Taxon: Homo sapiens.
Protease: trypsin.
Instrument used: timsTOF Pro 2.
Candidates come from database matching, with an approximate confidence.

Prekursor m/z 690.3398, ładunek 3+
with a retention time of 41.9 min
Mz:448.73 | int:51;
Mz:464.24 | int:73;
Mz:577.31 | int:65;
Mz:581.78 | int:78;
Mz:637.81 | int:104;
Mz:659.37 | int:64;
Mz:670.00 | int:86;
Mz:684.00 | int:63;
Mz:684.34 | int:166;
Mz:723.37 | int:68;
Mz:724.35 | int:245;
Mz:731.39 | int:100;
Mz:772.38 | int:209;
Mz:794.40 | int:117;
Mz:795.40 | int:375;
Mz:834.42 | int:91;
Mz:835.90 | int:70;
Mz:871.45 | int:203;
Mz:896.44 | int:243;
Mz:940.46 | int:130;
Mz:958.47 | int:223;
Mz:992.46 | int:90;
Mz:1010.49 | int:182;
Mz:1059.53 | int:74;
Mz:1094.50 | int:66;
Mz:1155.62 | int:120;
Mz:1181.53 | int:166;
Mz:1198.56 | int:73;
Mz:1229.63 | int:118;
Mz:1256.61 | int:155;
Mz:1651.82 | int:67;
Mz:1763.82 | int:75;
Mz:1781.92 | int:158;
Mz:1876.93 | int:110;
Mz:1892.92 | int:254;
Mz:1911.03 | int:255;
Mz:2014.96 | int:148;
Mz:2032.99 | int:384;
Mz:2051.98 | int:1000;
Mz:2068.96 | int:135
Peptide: SAELNKEVSTNTAM[Oxidation]IQ[Deamidated]TSK, 95%
Modified residues: oxidation on M14 and deamidation on Q16
Formula: C84H145N23O35S
Theoretical neutral mass: 2067.9994 Da
Bonds covered: 10 of 18
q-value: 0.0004
Protein match: Keratin, type I cytoskeletal 13 (KRT13, P13646)
Position in protein: 300-318
Protein's organism: Homo sapiens
Precursor neutral mass: 2067.998 Da
Order not shown by the fragments: S1-E3, L4-E7, Q16-K19
Marked peaks: y7 795.40 | y17-18 1892.92 | y6 724.35 | y8 896.44 | b9 958.47 | b7 772.38 | b8 871.45 | y9 1010.49 | precursor-18^3+ 684.34 | y11-17 1181.53 | y16 1781.92 | b12-18 1256.61 | b9-18 940.46 | b15-18^2+ 794.40 | b12^2+ 637.81 | y9-18 992.46 | b10 1059.53 | y4 464.24 | y11 1198.56 | y10-17 1094.50 | y5 577.31